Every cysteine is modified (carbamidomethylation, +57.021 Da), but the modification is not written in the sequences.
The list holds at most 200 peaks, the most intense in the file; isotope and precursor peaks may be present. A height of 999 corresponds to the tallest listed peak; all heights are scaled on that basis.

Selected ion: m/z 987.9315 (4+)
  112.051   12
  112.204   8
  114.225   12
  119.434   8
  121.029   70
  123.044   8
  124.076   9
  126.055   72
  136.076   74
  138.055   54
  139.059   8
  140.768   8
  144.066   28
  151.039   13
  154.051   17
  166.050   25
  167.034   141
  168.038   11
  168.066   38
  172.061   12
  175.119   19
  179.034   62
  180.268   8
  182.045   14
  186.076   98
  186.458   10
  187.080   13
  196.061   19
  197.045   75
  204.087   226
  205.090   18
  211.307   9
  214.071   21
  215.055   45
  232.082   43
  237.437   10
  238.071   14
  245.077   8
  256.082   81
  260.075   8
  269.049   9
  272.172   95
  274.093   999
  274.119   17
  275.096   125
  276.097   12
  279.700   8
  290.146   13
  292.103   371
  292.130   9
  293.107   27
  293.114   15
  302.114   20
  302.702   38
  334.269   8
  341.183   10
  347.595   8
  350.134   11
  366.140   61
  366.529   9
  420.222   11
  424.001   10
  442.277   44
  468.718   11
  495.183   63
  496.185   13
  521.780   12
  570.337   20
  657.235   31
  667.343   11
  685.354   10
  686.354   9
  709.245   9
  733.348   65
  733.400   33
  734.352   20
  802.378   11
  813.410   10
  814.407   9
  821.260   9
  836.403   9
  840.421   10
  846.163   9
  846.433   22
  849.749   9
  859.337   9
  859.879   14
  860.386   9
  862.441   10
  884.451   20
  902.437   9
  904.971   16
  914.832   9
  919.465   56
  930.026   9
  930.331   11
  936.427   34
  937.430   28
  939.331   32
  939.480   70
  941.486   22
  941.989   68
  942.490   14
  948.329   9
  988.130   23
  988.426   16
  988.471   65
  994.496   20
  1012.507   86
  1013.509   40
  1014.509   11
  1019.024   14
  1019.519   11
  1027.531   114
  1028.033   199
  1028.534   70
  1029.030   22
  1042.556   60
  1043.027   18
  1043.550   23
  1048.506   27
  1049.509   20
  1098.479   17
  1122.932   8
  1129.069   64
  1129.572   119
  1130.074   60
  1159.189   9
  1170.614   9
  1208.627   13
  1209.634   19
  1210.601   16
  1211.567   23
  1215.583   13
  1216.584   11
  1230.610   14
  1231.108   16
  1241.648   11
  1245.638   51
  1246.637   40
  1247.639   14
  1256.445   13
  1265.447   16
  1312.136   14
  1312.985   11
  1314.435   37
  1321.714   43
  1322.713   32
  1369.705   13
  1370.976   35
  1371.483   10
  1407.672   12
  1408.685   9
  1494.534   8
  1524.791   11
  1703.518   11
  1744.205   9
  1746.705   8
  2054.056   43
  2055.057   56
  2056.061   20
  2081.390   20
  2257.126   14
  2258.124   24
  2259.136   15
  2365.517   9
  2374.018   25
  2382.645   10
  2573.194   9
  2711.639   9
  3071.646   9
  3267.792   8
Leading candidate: TAPAGTSVQAQPVLPTDSASR and O-linked sugar of composition HexNAc2Hex2NeuAc4 (+1894.646 Da), position not fixed by the fragments
Posterior probability: 0.90
Measured neutral mass: 3947.697 Da
Labelled peaks:
175.119	y1 +R
420.222	y4 +SAS
733.348	y7 +PTD
846.433	y8 +L
1042.556	y10 +PV
521.780	y10^2
1241.648	y12 +AQ
1369.705	y13 +Q
941.486	y19^2
341.183	b4
685.354	b8
813.410	b9 +Q
884.451	b10 +A
1012.507	b11 +Q
1208.627	b13 +PV
1321.714	b14 +L
667.343	b8-H2O
994.496	b11-H2O
138.055	ox HexNAc fragment
144.066	ox HexNAc fragment
168.066	ox HexNAc-2H2O
186.076	ox HexNAc-H2O
204.087	ox HexNAc
274.093	ox NeuAc-H2O
292.103	ox NeuAc
366.140	ox HexHexNAc
657.235	ox HexHexNAcNeuAc
1027.531	Y0^2
1129.069	Y1^2
2054.056	Y0
2257.126	Y1
139.059	ox HexNAc fragment isotope
187.080	ox HexNAc-H2O isotope
205.090	ox HexNAc isotope
275.096	ox NeuAc-H2O isotope
276.097	ox NeuAc-H2O 2nd isotope
293.107	ox NeuAc isotope
686.354	b8 isotope
734.352	y7 isotope
814.407	b9 isotope
1013.509	b11 isotope
1014.509	b11 2nd isotope
1028.033	Y0^2 isotope
1028.534	Y0^2 2nd isotope
1029.030	Y0^2 3rd isotope
1129.572	Y1^2 isotope
1130.074	Y1^2 2nd isotope
1209.634	b13 isotope
1322.713	b14 isotope
2055.057	Y0 isotope
2056.061	Y0 2nd isotope
2258.124	Y1 isotope
2259.136	Y1 2nd isotope

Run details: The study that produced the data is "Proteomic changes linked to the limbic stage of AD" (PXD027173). Sample species: Homo sapiens. Experimental condition: material: brain tissue, hippocampal formation; clinical group: Alzheimer's disease (Braak stage III-IV); extract: Fe(III)-IMAC phosphopeptide enrichment. The proteins were cleaved with trypsin. Fragmentation was carried out by HCD, with Q Exactive HF as the instrument.